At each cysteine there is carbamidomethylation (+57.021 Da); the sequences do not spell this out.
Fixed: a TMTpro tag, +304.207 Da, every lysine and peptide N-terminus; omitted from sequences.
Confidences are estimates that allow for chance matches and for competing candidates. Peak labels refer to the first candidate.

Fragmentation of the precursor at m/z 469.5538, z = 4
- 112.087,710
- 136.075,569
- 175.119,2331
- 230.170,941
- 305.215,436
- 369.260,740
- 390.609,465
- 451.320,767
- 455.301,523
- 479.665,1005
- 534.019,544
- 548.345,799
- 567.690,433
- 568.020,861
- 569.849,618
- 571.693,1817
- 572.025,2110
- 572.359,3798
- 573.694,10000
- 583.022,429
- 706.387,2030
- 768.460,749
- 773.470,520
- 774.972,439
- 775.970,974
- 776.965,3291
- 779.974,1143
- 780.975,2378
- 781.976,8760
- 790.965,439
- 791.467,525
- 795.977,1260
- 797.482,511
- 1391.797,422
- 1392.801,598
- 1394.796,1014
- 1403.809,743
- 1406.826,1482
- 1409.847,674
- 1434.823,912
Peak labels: 175.119 is y1 +R; 706.387 is y6; 569.849 is y7²⁺ +K; 369.260 is b1²⁺ +K; 390.609 is b2³⁺ +K; 479.665 is b5³⁺ +PGI; 534.019 is b6³⁺ +Y; 567.690 is b7³⁺ +T; 112.087 is imm R-NH3; 136.075 is imm Y; 305.215 is cleaved tag; 568.020 is b7³⁺ 13C
Ranking:
* KKPGIYTR (confidence 0.90)
Modified residues: only the fixed ones | Precursor mass error: -3.3 ppm | Explained intensity: 18% | From protein: Complement factor D (CFD, P00746) | Position in protein: 233-240 | Taxon: Homo sapiens | Residues the ladder does not order: P3-I5

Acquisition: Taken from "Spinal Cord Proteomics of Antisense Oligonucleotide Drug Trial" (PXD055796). Origin (species): Homo sapiens. Sample conditions: run type: fraction series; material: spinal cord tissue; extract: high-pH reversed-phase peptide fraction; fraction: 49. The sample was digested using trypsin. Precursors were fragmented using HCD; instrument: Orbitrap Astral.